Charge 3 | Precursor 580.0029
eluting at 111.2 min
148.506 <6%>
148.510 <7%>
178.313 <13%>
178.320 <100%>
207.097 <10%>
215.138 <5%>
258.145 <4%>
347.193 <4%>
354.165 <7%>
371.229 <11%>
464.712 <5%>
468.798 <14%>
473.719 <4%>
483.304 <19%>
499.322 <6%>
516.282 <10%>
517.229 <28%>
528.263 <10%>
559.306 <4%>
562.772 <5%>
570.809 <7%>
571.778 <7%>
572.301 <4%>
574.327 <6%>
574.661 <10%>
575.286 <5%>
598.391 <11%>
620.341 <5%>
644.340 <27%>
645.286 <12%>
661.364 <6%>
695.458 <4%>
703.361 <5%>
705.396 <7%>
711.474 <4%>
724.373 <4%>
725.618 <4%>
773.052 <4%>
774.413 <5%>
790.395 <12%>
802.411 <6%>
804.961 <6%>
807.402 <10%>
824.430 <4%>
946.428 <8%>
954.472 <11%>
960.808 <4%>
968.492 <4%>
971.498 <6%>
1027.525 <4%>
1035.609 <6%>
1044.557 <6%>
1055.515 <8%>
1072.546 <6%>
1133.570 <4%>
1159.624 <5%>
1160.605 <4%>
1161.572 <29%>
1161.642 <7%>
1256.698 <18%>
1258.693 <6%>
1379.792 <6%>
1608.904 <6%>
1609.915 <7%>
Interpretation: LAASMTLNPQLVAPIAK [99%]
PTMs: none | Chemical formula: C78H136N20O22S | Calculated monoisotopic mass: 1736.9859 Da | Error: +0.6 ppm | Backbone bonds with an ion: 8 of 16 | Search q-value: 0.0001 | Residues whose order the peaks leave open: L1-S4, M5-T6, P9-Q10, A13-A16
Identified fragments:
- z5+, 483.304
- c12+, 1256.698
- y9++, 468.798
- y6+, 598.391
- precursor-NH3+++ isotope, 574.661
- c16+ isotope, 1609.915
- c7+, 705.396
- c10+, 1044.557
- c16+, 1608.904
- y5+, 499.322
- b8+, 802.411
- precursor-NH3+++, 574.327
- z13+, 1379.792
- b6+, 575.286
- a8+, 774.413
- b10+, 1027.525
- y7+, 711.474
- z7+, 695.458

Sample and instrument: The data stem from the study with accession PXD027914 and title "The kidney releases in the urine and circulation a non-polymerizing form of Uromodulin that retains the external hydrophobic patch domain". Proteins were cut into peptides with trypsin. Method used for fragmentation: EThcD.